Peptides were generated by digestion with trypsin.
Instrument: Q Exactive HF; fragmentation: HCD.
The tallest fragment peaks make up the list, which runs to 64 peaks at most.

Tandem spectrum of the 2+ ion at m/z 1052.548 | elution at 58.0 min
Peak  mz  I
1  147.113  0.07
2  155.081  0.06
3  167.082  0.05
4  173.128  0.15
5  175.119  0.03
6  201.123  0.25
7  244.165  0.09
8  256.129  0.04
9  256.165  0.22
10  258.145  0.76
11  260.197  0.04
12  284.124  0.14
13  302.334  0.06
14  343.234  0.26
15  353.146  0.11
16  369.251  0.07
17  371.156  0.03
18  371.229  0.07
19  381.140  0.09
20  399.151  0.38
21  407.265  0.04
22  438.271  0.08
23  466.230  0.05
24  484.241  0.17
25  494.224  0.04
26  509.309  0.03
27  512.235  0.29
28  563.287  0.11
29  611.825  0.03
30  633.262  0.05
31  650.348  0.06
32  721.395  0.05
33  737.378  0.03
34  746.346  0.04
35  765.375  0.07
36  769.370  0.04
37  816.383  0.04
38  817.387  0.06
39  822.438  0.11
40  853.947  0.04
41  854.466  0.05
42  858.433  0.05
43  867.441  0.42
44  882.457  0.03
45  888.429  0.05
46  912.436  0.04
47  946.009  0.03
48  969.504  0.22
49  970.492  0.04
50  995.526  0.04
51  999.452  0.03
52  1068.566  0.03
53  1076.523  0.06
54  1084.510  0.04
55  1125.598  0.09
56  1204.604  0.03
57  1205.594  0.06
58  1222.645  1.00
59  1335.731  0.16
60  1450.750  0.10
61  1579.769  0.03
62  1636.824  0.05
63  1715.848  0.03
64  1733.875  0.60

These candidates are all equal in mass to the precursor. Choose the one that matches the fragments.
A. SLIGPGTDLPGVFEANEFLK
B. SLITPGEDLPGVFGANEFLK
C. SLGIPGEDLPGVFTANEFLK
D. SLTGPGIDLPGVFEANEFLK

C (SLGIPGEDLPGVFTANEFLK). b and y ions matched to peaks: 12 for A, 6 for B, 21 for C and 7 for D.

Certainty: near certain
Assigned peaks:
147.113: y1
260.197: y2
407.265: y3
650.348: y5
721.395: y6
822.438: y7
969.504: y8
1068.566: y9
1125.598: y10
1222.645: y11
611.825: y11++
1335.731: y12
1450.750: y13
1636.824: y15
1733.875: y16
867.441: y16++
201.123: b2
258.145: b3
371.229: b4
769.370: b8
882.457: b9
858.433: y16-H2O++
173.128: a2
343.234: a4
854.466: a9
155.081: internal PG
284.124: internal PGE
399.151: internal PGED
512.235: internal PGEDL